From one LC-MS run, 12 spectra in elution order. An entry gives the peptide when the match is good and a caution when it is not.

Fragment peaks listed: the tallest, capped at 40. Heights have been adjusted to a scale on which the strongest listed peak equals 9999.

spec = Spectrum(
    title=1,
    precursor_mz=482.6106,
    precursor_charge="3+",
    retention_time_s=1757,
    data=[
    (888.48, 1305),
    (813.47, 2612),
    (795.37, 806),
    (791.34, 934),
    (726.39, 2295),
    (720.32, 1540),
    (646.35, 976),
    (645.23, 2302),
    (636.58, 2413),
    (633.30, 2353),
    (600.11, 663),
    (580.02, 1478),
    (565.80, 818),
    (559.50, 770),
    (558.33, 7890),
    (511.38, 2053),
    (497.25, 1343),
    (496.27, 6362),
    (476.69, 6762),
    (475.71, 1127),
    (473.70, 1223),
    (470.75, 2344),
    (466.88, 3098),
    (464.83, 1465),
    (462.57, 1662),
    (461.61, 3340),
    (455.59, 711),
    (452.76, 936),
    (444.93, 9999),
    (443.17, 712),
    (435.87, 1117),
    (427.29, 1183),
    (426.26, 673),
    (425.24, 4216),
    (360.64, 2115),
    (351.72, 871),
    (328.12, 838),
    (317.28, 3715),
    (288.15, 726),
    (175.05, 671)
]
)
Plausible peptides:
1. (+229.16)-QSLPASHAHLR (99%)
Error: -0.1 ppm; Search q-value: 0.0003; From protein: Alpha-2-macroglobulin (A2M, P01023); Measured neutral mass: 1444.810 Da; Termini: one end was not made by the enzyme; Residues whose order the peaks leave open: Q1-L3
Matched peaks:
m/z 175.05: y1
m/z 288.15: y2
m/z 317.28: y5²⁺
m/z 351.72: y6-H2O²⁺
m/z 360.64: y6²⁺
m/z 425.24: y3
m/z 426.26: y3 13C
m/z 427.29: b2-H2O
m/z 435.87: y8-H2O²⁺
m/z 444.93: y8²⁺
m/z 466.88: b7-H2O²⁺
m/z 475.71: b7²⁺
m/z 476.69: precursor-H2O³⁺
m/z 496.27: y4
m/z 497.25: y4 13C
m/z 511.38: b8²⁺
m/z 558.33: b3
m/z 559.50: b3 13C
m/z 580.02: b9²⁺
m/z 633.30: y5
m/z 636.58: b10²⁺
m/z 720.32: y6
m/z 726.39: b5
m/z 791.34: y7
m/z 813.47: b6
m/z 888.48: y8

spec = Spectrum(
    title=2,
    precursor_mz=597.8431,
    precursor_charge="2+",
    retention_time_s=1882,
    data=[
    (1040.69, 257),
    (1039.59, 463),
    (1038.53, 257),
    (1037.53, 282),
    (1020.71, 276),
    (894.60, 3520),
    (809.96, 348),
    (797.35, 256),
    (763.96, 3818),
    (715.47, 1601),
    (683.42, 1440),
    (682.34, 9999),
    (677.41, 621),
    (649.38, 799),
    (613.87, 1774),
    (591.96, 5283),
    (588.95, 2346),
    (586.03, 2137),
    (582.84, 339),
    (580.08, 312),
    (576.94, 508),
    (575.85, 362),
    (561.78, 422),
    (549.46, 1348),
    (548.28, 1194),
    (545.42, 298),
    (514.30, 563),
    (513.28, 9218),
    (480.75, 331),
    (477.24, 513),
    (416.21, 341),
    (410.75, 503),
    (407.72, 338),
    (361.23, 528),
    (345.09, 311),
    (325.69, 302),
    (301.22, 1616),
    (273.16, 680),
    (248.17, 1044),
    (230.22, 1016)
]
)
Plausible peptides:
1. (+229.16)-APN(+0.98)HAVVTR (99%)
Error: -0.3 ppm; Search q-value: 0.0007; From protein: Serotransferrin (TF, P02787); Measured neutral mass: 1193.672 Da; Residues whose order the peaks leave open: A5-T8
Matched peaks:
m/z 301.22: b1
m/z 513.28: b3
m/z 514.30: b3 13C
m/z 545.42: y5
m/z 588.95: precursor-H2O²⁺
m/z 682.34: y6
m/z 683.42: y6 13C
m/z 797.35: y7
m/z 894.60: y8
m/z 1020.71: b8

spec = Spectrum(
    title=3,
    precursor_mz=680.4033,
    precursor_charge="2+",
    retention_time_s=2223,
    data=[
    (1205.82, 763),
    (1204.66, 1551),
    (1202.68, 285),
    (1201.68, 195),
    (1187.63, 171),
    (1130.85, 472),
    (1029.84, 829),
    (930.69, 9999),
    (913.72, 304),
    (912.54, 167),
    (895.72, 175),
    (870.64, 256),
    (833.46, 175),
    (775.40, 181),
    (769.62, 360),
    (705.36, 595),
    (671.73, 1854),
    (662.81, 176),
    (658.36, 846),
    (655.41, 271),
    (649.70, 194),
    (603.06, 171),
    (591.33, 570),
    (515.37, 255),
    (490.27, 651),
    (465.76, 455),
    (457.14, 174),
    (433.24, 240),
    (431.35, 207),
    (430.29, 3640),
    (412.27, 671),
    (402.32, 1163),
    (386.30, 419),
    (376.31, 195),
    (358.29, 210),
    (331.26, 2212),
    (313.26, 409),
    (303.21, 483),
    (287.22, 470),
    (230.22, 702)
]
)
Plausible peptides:
1. (+229.16)-TVPQNTGGK(+229.16) (99%)
Error: -0.2 ppm; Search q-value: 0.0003; From protein: Serotransferrin (TF, P02787); Measured neutral mass: 1358.792 Da; Termini: one end was not made by the enzyme; Residues whose order the peaks leave open: P3-Q4
Matched peaks:
m/z 287.22: y4-H2O²⁺
m/z 303.21: a1
m/z 331.26: b1
m/z 358.29: y1-H2O
m/z 376.31: y1
m/z 402.32: a2
m/z 412.27: b2-H2O
m/z 430.29: b2
m/z 431.35: b2 13C
m/z 433.24: y2
m/z 465.76: y7²⁺
m/z 490.27: y3
m/z 515.37: y8²⁺
m/z 591.33: y4
m/z 655.41: b4
m/z 671.73: precursor-H2O²⁺
m/z 705.36: y5
m/z 769.62: b5
m/z 870.64: b6
m/z 912.54: y7-H2O
m/z 930.69: y7
m/z 1029.84: y8

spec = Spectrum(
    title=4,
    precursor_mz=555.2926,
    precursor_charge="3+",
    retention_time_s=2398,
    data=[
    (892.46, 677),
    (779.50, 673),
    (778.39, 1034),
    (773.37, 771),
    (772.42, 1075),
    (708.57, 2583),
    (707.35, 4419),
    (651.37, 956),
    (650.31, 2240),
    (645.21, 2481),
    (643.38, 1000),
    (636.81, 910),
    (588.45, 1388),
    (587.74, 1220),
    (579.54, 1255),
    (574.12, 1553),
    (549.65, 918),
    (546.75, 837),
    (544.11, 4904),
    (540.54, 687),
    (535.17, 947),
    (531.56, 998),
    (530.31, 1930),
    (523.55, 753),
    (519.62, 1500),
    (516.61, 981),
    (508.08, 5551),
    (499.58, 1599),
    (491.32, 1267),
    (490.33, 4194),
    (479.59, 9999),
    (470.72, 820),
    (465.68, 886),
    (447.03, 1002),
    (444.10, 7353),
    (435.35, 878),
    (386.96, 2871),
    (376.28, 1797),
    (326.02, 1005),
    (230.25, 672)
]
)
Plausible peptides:
1. (+229.16)-YHLENAGC(+57.02)NK(+229.16) (99%)
Error: +0.4 ppm; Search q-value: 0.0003; From protein: Plastin-2 (LCP1, P13796); Measured neutral mass: 1662.856 Da; Termini: one end was not made by the enzyme; Residues whose order the peaks leave open: Y1-H2
Matched peaks:
m/z 376.28: y1
m/z 386.96: b4²⁺
m/z 444.10: b5²⁺
m/z 447.03: y6²⁺
m/z 479.59: b6²⁺
m/z 490.33: y2
m/z 491.32: y2 13C
m/z 508.08: b7²⁺
m/z 530.31: b2
m/z 549.65: precursor-H2O³⁺
m/z 587.74: b8²⁺
m/z 643.38: b3
m/z 650.31: y3
m/z 651.37: y3 13C
m/z 707.35: y4
m/z 772.42: b4
m/z 778.39: y5
m/z 779.50: y5 13C
m/z 892.46: y6

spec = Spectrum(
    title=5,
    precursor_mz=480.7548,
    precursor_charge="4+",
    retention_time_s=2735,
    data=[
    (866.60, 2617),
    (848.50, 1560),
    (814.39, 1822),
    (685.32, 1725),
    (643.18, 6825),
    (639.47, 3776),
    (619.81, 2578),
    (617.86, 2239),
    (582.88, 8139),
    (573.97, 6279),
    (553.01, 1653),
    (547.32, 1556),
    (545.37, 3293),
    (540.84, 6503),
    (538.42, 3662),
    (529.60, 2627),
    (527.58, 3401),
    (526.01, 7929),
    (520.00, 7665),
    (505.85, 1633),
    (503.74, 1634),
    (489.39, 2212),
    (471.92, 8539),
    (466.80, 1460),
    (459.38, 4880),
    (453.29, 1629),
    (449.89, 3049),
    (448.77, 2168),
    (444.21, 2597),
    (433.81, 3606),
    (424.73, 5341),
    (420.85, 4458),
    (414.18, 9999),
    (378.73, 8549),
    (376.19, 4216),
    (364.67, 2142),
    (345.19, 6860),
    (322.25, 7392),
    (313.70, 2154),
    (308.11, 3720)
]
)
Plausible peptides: unassigned
Measured neutral mass: 1918.990 Da

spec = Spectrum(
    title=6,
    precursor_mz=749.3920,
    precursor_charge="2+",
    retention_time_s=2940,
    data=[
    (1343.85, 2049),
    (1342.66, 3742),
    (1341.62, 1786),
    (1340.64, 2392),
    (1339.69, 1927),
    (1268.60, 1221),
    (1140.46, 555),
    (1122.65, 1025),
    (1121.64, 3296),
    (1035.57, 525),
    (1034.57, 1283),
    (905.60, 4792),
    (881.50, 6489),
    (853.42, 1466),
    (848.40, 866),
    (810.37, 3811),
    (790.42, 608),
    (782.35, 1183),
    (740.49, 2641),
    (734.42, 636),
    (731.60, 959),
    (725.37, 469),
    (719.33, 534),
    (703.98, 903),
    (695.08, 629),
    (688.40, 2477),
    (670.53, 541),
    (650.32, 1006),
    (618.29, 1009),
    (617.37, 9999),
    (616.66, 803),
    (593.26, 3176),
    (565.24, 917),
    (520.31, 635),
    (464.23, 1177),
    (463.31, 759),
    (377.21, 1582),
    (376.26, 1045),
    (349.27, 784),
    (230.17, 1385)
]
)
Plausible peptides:
1. (+229.16)-FSEGC(+57.02)APGSK(+229.16) (99%)
Error: -0.3 ppm; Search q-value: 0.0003; From protein: Serotransferrin (TF, P02787); Measured neutral mass: 1496.769 Da; Termini: one end was not made by the enzyme; Residues whose order the peaks leave open: none
Matched peaks:
m/z 349.27: a1
m/z 376.26: y1
m/z 377.21: b1
m/z 463.31: y2
m/z 464.23: b2
m/z 520.31: y3
m/z 565.24: a3
m/z 593.26: b3
m/z 617.37: y4
m/z 618.29: y4 13C
m/z 650.32: b4
m/z 670.53: y5-H2O
m/z 688.40: y5
m/z 740.49: precursor-H2O²⁺
m/z 782.35: a5
m/z 810.37: b5
m/z 848.40: y6
m/z 853.42: a6
m/z 881.50: b6
m/z 905.60: y7
m/z 1034.57: y8
m/z 1121.64: y9
m/z 1122.65: y9 13C

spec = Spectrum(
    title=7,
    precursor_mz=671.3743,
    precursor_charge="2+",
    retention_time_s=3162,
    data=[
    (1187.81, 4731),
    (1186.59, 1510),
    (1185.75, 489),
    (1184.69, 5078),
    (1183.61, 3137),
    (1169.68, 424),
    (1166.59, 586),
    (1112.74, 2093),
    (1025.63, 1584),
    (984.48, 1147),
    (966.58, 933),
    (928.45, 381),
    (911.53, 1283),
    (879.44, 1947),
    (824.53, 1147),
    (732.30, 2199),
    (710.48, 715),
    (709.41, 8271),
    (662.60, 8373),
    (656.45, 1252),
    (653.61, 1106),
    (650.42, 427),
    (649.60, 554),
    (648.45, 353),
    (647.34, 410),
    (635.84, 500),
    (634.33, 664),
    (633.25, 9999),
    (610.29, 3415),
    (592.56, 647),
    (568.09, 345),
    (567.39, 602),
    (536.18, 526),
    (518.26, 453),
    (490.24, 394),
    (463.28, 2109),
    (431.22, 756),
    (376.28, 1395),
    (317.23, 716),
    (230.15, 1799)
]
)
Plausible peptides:
1. (+229.16)-SNSDVFSK(+229.16) (99%)
Error: -0.1 ppm; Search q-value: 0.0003; From protein: Protein disulfide-isomerase (P4HB, P07237); Measured neutral mass: 1340.734 Da; Termini: one end was not made by the enzyme; Residues whose order the peaks leave open: none
Matched peaks:
m/z 317.23: b1
m/z 376.28: y1
m/z 431.22: b2
m/z 463.28: y2
m/z 490.24: a3
m/z 518.26: b3
m/z 610.29: y3
m/z 633.25: b4
m/z 634.33: b4 13C
m/z 662.60: precursor-H2O²⁺
m/z 709.41: y4
m/z 710.48: y4 13C
m/z 732.30: b5
m/z 824.53: y5
m/z 879.44: b6
m/z 911.53: y6
m/z 966.58: b7
m/z 1025.63: y7

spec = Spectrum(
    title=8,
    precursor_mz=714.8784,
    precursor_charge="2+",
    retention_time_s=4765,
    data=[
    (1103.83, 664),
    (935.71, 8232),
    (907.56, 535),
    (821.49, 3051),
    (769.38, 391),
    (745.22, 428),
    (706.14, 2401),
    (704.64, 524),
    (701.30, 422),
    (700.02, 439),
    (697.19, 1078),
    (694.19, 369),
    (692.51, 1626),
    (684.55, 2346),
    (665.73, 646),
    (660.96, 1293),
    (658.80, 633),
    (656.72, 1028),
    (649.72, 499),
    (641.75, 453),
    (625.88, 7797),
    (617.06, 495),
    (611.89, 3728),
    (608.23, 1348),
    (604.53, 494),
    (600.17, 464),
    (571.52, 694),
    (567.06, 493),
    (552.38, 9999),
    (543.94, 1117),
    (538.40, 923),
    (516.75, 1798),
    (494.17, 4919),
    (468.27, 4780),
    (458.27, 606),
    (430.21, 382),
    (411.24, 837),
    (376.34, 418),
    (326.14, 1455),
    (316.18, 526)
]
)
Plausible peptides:
1. (+229.16)-VELLHNPAFC(+57.02) (99%)
Error: -0.8 ppm; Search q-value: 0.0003; From protein: Complement C3 (C3, P01024); Measured neutral mass: 1427.742 Da; Termini: one end was not made by the enzyme; Residues whose order the peaks leave open: V1-E2
Matched peaks:
m/z 326.14: y2
m/z 411.24: b5²⁺
m/z 430.21: a2
m/z 458.27: b2
m/z 468.27: b6²⁺
m/z 494.17: y4
m/z 516.75: b7²⁺
m/z 552.38: b8²⁺
m/z 571.52: b3
m/z 608.23: y5
m/z 625.88: b9²⁺
m/z 684.55: b4
m/z 706.14: precursor-H2O²⁺
m/z 745.22: y6
m/z 821.49: b5
m/z 907.56: a6
m/z 935.71: b6
m/z 1103.83: b8

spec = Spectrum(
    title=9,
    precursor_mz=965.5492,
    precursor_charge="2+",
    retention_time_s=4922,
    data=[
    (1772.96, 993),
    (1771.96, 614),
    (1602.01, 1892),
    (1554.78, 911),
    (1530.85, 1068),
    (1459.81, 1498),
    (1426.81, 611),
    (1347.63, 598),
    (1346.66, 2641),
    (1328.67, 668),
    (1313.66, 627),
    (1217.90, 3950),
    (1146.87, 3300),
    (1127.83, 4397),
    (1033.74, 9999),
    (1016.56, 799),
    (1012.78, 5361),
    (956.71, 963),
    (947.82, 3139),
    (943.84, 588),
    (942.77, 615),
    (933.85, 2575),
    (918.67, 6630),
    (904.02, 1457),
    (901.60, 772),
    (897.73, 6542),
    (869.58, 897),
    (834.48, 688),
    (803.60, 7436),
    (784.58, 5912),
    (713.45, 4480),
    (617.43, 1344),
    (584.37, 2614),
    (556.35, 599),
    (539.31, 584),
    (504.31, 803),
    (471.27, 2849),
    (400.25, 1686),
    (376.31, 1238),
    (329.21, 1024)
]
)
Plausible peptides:
1. (+229.16)-VAAIEALN(+0.98)DGELQK(+229.16) (99%)
Error: +0.7 ppm; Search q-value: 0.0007; Measured neutral mass: 1929.084 Da; Residues whose order the peaks leave open: G10-E11
Matched peaks:
m/z 329.21: b1
m/z 376.31: y1
m/z 400.25: b2
m/z 471.27: b3
m/z 504.31: y2
m/z 556.35: a4
m/z 584.37: b4
m/z 617.43: y3
m/z 713.45: b5
m/z 784.58: b6
m/z 803.60: y5
m/z 869.58: a7
m/z 897.73: b7
m/z 901.60: y6-NH3
m/z 918.67: y6
m/z 956.71: precursor-H2O²⁺
m/z 1012.78: b8
m/z 1016.56: y7-NH3
m/z 1033.74: y7
m/z 1127.83: b9
m/z 1146.87: y8
m/z 1217.90: y9
m/z 1313.66: b11
m/z 1328.67: y10-H2O
m/z 1346.66: y10
m/z 1347.63: y10 13C
m/z 1426.81: b12
m/z 1459.81: y11
m/z 1530.85: y12
m/z 1554.78: b13
m/z 1602.01: y13

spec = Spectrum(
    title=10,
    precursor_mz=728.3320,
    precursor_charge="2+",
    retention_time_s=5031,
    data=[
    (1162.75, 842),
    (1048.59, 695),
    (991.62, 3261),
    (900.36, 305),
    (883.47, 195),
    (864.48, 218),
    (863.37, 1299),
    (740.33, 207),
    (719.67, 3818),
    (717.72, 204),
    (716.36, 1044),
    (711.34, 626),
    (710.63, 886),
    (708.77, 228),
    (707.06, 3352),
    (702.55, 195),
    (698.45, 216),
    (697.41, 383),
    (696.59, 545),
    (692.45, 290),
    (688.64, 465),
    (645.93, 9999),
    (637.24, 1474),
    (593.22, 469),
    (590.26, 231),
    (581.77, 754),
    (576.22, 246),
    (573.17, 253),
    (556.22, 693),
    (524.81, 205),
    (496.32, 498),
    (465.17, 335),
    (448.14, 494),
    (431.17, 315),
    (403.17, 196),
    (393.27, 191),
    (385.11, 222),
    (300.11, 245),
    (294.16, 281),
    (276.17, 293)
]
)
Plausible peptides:
1. (+229.16)-YYC(+57.02)FQGNQF (99%)
Error: +0.2 ppm; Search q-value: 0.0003; From protein: Hemopexin (HPX, P02790); Measured neutral mass: 1454.649 Da; Termini: one end was not made by the enzyme; Residues whose order the peaks leave open: Q8-F9
Matched peaks:
m/z 276.17: y2-H2O
m/z 294.16: y2
m/z 393.27: b1
m/z 448.14: y4-NH3
m/z 465.17: y4
m/z 556.22: b2
m/z 576.22: y5-NH3
m/z 593.22: y5
m/z 716.36: b3
m/z 719.67: precursor-H2O²⁺
m/z 740.33: y6
m/z 863.37: b4
m/z 864.48: b4 13C
m/z 900.36: y7
m/z 991.62: b5
m/z 1048.59: b6

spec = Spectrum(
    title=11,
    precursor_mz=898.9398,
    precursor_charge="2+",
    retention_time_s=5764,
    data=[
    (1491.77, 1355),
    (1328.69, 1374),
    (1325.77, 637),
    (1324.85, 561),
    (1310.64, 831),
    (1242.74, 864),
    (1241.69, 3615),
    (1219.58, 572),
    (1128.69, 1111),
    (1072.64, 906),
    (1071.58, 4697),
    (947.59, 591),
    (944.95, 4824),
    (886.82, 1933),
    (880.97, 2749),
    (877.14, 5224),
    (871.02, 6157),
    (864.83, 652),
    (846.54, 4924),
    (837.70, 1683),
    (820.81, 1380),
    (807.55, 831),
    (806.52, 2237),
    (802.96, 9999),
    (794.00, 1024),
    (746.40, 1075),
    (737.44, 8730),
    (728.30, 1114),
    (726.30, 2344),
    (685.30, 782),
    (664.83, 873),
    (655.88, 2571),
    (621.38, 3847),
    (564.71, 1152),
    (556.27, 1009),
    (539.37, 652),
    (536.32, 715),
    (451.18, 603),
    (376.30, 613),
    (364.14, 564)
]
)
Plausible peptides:
1. (+229.16)-DPDQTDGLGLSYLSS (90%)
Error: -1.6 ppm; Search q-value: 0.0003; From protein: Gelsolin (GSN, P06396); Measured neutral mass: 1795.865 Da; Termini: one end was not made by the enzyme; Residues whose order the peaks leave open: D1-Q4, T5-L8, L13-S15
Matched peaks:
m/z 451.18: y4-H2O
m/z 539.37: b3-H2O
m/z 556.27: y5
m/z 685.30: b4
m/z 726.30: y7
m/z 1071.58: b8
m/z 1072.64: b8 13C
m/z 1128.69: b9
m/z 1241.69: b10
m/z 1242.74: b10 13C
m/z 1310.64: b11-H2O
m/z 1328.69: b11
m/z 1491.77: b12

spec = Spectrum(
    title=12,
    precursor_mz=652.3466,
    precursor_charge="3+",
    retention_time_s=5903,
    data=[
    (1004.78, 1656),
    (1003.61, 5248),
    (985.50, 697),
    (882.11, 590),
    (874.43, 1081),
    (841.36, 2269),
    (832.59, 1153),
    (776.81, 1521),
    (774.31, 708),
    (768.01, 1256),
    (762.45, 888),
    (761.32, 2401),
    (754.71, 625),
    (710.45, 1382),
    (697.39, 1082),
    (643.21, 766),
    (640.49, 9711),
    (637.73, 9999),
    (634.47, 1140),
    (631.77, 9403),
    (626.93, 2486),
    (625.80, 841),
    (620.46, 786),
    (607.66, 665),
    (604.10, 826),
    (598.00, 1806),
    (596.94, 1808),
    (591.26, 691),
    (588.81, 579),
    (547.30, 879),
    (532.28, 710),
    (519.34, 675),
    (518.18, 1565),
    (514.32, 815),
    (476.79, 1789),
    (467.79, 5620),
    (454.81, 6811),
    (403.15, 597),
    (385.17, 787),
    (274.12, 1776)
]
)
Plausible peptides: not identified
Measured neutral mass: 1954.018 Da

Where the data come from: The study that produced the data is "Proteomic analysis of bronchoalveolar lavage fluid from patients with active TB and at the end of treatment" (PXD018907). This sample is of Homo sapiens origin. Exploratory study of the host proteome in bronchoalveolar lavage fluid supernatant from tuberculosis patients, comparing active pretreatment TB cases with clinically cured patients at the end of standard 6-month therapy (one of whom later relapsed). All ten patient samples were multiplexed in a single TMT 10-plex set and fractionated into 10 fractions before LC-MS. Cleavage enzyme: trypsin. The mass spectrometer used was Orbitrap Fusion Lumos, with CID as the fragmentation method. The fragment scans are low resolution (about ±0.5 m/z).